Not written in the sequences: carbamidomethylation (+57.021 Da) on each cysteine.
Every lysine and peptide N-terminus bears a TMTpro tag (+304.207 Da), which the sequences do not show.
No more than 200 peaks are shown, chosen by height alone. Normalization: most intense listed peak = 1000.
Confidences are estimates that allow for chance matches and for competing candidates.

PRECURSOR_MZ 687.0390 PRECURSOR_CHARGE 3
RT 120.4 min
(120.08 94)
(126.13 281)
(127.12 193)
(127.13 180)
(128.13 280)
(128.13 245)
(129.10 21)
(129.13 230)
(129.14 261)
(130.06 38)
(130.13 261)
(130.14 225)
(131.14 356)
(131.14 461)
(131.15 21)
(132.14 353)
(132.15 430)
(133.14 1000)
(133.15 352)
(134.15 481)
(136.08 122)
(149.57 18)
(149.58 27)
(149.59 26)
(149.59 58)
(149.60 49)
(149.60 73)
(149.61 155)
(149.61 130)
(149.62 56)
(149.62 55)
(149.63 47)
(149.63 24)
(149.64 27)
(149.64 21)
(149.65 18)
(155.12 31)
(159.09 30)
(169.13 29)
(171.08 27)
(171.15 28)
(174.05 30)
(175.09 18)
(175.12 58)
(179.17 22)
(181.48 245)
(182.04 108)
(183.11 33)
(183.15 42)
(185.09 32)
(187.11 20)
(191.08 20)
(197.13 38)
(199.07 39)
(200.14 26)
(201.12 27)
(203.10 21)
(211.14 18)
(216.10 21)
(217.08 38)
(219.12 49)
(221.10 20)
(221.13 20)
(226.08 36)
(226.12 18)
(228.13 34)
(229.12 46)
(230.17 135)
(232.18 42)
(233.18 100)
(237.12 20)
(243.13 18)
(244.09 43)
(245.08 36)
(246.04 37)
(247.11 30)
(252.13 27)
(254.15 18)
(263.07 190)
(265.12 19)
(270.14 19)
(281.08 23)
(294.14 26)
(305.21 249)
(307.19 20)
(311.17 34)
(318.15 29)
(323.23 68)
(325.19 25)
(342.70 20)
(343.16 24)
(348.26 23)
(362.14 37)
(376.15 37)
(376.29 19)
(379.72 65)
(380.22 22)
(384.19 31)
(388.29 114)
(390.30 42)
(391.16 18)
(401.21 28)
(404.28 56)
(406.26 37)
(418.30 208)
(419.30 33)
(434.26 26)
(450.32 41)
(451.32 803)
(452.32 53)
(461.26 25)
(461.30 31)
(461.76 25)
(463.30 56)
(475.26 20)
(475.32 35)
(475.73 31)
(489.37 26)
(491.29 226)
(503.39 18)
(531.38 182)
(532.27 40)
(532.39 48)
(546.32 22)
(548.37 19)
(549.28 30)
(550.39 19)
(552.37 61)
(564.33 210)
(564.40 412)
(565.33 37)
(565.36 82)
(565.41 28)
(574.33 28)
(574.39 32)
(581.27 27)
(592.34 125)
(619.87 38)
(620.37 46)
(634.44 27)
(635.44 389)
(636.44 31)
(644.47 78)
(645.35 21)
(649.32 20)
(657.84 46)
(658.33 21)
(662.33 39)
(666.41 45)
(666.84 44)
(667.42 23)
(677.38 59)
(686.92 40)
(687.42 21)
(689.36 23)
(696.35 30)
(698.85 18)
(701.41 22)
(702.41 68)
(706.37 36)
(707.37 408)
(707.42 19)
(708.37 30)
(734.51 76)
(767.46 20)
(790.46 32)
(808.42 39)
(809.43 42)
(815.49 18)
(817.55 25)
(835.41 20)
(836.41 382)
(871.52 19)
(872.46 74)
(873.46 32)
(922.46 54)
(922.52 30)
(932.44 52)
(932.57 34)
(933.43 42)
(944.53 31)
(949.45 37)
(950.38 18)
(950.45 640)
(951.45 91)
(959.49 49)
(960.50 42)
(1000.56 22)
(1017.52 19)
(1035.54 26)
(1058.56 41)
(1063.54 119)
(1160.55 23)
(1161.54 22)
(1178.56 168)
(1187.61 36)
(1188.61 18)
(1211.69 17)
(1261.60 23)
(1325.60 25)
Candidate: WTDENIDM(+15.99)VALK
Match probability: 0.99
Mods: oxidation on M8
Formula: C79[13C]14H149N17[15N]4O28S
Calculated mass: 2058.0953 Da
Precursor mass error: -0.0 ppm
From protein: Cytoplasmic dynein 1 heavy chain 1 (Dync1h1, Q9JHU4)
Position in protein: 2843-2854
Neutral mass: 2058.095 Da
Residues whose order the peaks leave open: none
Explained peaks: 133.14 tag reporter | 451.32 y(1) | 950.45 b(5) | 134.15 tag reporter | 131.14 tag reporter | 132.15 tag reporter | 564.40 y(2) | 707.37 b(3) | 635.44 y(3) | 836.41 b(4) | 131.14 tag reporter | 132.14 tag reporter | 133.15 tag reporter | 126.13 tag reporter | 128.13 tag reporter | 130.13 tag reporter | 129.14 tag reporter | 305.21 cleaved tag | 128.13 tag reporter | 129.13 tag reporter | 491.29 b(1) | 130.14 tag reporter | 127.12 tag reporter | 263.07 internal DM(+15.99) | 127.13 tag reporter | 1178.56 b(7) | 592.34 b(2) | 1063.54 b(6) | 951.45 b(5) M+1 | 734.51 y(4) | 463.30 a(1) | 922.46 a(5) | 452.32 y(1) M+1 | 932.44 b(5)-H2O | 219.12 internal M(+15.99)V-CO | 229.12 internal ID | 244.09 internal EN | 933.43 b(5)-NH3 | 808.42 a(4) | 199.07 internal TD-H2O | 217.08 internal TD | 376.15 internal IDM(+15.99) | 362.14 internal DM(+15.99)V | 245.08 internal DE | 226.08 internal EN-H2O | 932.57 y(6)-CH4SO | 228.13 internal NI | 636.44 y(3) M+1 | 247.11 internal M(+15.99)V | 159.09 immonium W | 708.37 b(3) M+1 | 318.15 internal M(+15.99)VA | 565.41 y(2) M+1 | 574.33 b(2)-H2O | 201.12 internal ID-CO | 1035.54 a(6) | 200.14 internal NI-CO | 817.55 y(5)-CH4SO | 1325.60 b(8) | 343.16 internal NID | 1160.55 b(7)-H2O | 1261.60 b(8)-CH4SO | 689.36 b(3)-H2O | 131.15 tag reporter | 216.10 internal EN-CO

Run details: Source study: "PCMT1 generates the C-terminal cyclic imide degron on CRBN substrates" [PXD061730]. Species listed for the study: Homo sapiens and Mus musculus. The sample: run type: fraction series; material: hippocampus; tmt channels: wild type and Crbn knockout mice (4 each); fraction: 7. The proteins underwent trypsin digestion. The fragmentation method was HCD, and the measurements were made on Orbitrap Eclipse.